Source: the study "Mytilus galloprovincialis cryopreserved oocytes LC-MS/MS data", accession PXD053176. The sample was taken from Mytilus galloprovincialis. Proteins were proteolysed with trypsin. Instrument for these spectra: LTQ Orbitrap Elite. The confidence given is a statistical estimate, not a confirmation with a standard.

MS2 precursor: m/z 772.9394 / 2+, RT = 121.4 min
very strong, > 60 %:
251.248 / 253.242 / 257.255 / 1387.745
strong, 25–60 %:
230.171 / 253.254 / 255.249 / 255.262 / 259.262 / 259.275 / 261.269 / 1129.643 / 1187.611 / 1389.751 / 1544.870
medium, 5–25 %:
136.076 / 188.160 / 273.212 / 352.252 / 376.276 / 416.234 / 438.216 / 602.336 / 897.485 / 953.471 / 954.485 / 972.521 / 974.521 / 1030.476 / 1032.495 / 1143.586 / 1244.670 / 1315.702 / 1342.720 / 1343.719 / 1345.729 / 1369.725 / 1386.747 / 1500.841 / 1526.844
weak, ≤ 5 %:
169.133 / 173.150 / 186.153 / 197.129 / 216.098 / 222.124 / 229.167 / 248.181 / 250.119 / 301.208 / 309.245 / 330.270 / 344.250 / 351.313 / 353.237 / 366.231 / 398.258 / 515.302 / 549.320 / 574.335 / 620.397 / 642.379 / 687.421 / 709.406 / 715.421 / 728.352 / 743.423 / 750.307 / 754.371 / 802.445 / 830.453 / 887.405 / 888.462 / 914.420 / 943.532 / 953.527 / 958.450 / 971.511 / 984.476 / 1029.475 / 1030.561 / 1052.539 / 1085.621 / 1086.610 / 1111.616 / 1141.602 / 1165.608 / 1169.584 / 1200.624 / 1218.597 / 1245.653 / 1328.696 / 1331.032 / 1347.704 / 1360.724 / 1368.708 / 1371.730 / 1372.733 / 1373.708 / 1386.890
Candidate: unassigned